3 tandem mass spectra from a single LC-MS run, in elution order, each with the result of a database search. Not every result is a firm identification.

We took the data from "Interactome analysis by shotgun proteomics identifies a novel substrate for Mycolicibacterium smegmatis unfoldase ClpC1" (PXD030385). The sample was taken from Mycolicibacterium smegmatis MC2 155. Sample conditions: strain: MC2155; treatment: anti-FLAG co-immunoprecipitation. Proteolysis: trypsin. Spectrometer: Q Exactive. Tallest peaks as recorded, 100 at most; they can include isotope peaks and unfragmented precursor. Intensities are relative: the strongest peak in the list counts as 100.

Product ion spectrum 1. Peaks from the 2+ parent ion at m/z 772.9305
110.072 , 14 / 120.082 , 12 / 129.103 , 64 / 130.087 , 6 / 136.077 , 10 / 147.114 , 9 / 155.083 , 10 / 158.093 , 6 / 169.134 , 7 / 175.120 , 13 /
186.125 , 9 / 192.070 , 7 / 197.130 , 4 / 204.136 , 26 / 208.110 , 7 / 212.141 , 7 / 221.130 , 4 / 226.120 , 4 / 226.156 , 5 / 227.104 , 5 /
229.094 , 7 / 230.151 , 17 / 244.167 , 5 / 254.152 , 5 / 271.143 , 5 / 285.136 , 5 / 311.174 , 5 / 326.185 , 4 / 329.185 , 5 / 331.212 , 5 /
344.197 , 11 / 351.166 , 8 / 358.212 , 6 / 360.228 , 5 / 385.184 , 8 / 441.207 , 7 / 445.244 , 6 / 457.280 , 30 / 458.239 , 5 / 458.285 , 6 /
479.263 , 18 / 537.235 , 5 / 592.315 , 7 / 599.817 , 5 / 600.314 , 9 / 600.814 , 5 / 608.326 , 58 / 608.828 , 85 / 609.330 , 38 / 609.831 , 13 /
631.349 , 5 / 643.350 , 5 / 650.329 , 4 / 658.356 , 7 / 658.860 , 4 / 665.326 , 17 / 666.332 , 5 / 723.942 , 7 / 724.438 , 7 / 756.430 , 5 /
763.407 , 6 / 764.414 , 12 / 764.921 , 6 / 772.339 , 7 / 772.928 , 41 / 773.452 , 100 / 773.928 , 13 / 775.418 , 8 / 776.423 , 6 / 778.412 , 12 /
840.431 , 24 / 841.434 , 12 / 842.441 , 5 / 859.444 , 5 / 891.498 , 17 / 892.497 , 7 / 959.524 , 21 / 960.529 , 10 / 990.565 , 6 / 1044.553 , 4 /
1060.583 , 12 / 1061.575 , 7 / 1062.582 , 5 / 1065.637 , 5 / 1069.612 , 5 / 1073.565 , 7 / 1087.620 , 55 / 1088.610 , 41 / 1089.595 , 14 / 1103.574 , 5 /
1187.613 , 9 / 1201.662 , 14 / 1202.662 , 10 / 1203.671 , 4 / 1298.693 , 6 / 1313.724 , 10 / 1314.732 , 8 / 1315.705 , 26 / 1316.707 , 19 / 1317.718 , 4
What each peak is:
y1+ +K	147.114
y2+ +G	204.136
y4+ +GV	360.228
y5+ +P	457.280
y7+ +GE[Cation:Na]	665.326
y8+ +I	778.412
y9+ +L	891.498
y10+ +V	990.565
y11+ +P	1087.620
y12+ +N	1201.662
y13+ +N	1315.705
y13++	658.356
b2+ +TK	230.151
b3+ +N	344.197
b4+ +N	458.239
y1-H2O+	129.103
y1-NH3+	130.087
y2-H2O+	186.125
y11-H2O+	1069.612
y13-NH3+	1298.693
b2-H2O+	212.141
b3-H2O+	326.185
precursor-NH3++	764.414
precursor++	772.928
int(PGV)	254.152
int(NPV)	311.174
int(PVLIGE[Cation:Na])	631.349
y5+ iso1	458.285
y13++ iso1	658.860
y7+ iso1	666.332
precursor-NH3++ iso1	764.921
y9+ iso1	892.497
y12+ iso1	1202.662
y12+ iso2	1203.671
y13+ iso1	1316.707
y13+ iso2	1317.718
Peptide call: TKNNPVLIGEPGVGK with a sodium ion in place of a proton (+21.982 Da) (unlocalised)
Estimated probability: 90%

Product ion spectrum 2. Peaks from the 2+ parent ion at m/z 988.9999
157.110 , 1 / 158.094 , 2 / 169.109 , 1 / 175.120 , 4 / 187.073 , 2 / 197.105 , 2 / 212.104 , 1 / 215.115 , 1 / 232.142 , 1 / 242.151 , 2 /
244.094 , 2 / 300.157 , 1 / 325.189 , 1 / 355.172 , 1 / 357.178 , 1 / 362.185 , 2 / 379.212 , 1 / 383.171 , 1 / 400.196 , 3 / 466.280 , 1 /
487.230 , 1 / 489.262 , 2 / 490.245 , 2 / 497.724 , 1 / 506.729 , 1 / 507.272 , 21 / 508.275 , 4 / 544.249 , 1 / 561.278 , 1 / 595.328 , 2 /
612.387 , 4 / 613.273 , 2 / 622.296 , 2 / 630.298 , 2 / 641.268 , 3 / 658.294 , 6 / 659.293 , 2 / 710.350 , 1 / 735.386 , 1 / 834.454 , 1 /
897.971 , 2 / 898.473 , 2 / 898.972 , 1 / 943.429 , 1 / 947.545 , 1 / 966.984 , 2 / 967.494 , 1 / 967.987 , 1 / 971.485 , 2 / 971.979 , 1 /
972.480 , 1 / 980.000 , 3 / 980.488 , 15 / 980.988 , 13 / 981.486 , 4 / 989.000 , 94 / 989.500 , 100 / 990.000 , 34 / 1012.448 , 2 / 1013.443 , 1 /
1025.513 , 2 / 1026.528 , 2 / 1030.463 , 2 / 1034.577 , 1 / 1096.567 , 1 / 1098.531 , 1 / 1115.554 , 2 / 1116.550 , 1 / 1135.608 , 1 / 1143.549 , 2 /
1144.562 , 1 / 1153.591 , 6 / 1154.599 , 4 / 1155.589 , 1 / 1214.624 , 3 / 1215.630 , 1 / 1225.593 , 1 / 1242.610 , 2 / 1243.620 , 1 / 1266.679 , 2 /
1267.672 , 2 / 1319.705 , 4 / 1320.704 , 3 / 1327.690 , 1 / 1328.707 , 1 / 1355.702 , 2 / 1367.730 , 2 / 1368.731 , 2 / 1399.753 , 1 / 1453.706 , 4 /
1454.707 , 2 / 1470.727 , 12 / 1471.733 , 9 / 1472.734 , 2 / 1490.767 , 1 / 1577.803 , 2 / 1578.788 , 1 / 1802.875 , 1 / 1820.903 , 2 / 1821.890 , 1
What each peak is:
y1+ +R	175.120
y2+ +G	232.142
y3+ +F	379.212
y4+ +Q	507.272
y5+ +D	622.296
y6+ +L	735.386
y7+ +V	834.454
y8+ +L	947.545
y9+ +S	1034.577
y10+ +T	1135.608
y12+ +PS	1319.705
y14+ +GN	1490.767
y15+ +S	1577.803
y18+ +GGE	1820.903
b4+	400.196
b5+ +S	487.230
b6+ +G	544.249
b7+ +N	658.294
b10+ +PST	943.429
b11+ +S	1030.463
b12+ +L	1143.549
b13+ +V	1242.610
b14+ +L	1355.702
b15+ +D	1470.727
b18+ +QFG	1802.875
y1-H2O+	157.110
y1-NH3+	158.094
y2-NH3+	215.115
y3-NH3+	362.185
y4-H2O+	489.262
y4-NH3+	490.245
b2-NH3+	197.105
b4-NH3+	383.171
b7-NH3+	641.268
b11-H2O+	1012.448
b11-H2O++	506.729
b13-NH3+	1225.593
b15-NH3+	1453.706
a7+	630.298
a12+	1115.554
a13+	1214.624
precursor-H2O++	980.000
precursor-NH3++	980.488
precursor++	989.000
int(GE)	187.073
int(NP)	212.104
int(DQ)	244.094
int(LDQ)	357.178
y4+ iso1	508.275
b7+ iso1	659.293
precursor-NH3++ iso1	980.988
precursor-NH3++ iso2	981.486
precursor++ iso1	989.500
precursor++ iso2	990.000
b11-H2O+ iso1	1013.443
a12+ iso1	1116.550
b12+ iso1	1144.562
a13+ iso1	1215.630
b13+ iso1	1243.620
y12+ iso1	1320.704
b15-NH3+ iso1	1454.707
b15+ iso1	1471.733
b15+ iso2	1472.734
Peptide call: RGGESGNPSTSLVLDQFGR
Estimated probability: 99%
Matched intensity: 86%
Backbone bonds with an ion: 15 of 18

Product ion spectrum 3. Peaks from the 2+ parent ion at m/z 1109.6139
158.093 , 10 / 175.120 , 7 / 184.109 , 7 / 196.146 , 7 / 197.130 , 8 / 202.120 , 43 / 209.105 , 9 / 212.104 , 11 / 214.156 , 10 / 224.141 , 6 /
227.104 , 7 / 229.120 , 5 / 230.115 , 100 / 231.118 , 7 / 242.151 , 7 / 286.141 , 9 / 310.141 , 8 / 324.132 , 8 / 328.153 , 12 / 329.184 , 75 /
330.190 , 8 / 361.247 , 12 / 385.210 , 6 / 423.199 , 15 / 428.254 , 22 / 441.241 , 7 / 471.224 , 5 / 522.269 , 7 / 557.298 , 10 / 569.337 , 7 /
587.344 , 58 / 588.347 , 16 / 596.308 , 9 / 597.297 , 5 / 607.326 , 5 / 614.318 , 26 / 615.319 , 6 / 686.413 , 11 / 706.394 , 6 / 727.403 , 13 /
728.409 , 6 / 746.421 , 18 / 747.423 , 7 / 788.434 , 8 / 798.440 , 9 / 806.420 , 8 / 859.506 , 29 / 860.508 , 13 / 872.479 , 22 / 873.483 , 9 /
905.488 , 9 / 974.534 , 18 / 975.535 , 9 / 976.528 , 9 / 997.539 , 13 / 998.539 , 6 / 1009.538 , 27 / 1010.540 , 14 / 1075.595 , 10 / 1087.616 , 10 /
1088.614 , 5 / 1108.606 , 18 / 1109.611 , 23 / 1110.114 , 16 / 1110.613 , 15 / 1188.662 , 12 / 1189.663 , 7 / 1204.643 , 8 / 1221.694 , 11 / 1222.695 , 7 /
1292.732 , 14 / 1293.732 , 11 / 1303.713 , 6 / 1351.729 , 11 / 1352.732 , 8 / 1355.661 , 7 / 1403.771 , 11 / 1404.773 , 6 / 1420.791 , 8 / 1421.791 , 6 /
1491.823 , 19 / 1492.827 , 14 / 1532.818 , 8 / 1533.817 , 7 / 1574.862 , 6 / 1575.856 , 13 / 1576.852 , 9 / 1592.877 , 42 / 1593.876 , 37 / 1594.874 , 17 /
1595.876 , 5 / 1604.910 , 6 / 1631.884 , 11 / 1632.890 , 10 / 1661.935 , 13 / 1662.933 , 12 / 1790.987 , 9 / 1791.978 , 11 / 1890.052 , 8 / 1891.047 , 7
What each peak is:
y3+ +TLK	361.247
y5+ +PE	587.344
y6+ +V	686.413
y8+ +GE	872.479
y9+ +H	1009.538
y11+ +IV	1221.694
y12+ +A	1292.732
y13+ +Q	1420.791
y14+ +A	1491.823
y14++	746.421
y15+ +L	1604.910
y16+ +G	1661.935
y17+ +E	1790.987
y18+ +V	1890.052
b2+ +[Carbamidomethyl]-TA	230.115
b3+ +V	329.184
b4+ +V	428.254
b5+ +E	557.298
b6+ +G	614.318
b7+ +L	727.403
b8+ +A	798.440
b10+ +QA	997.539
b14+	1403.771
b15+ +E	1532.818
b16+ +V	1631.884
y5-H2O+	569.337
b2-H2O+	212.104
b6-H2O+	596.308
a2+	202.120
precursor++	1109.611
int(VP)	197.130
int(PE)	227.104
int(VE)	229.120
int(GLA)	242.151
int(VEG)	286.141
int(PET-H2O)	310.141
int(HGE)	324.132
int(PET)	328.153
int(VVEG)	385.210
int(VHGE)	423.199
b2+ iso1	231.118
b3+ iso1	330.190
y5+ iso1	588.347
b6+ iso1	615.319
b7+ iso1	728.409
y8+ iso1	873.483
b10+ iso1	998.539
y9+ iso1	1010.540
precursor++ iso1	1110.114
precursor++ iso2	1110.613
y11+ iso1	1222.695
y12+ iso1	1293.732
b14+ iso1	1404.773
y13+ iso1	1421.791
y14+ iso1	1492.827
b15+ iso1	1533.817
b16+ iso1	1632.890
y16+ iso1	1662.933
y17+ iso1	1791.978
y18+ iso1	1891.047
Peptide call: [Carbamidomethyl]-TAVVEGLAQAIVHGEVPETLK
Estimated probability: 70%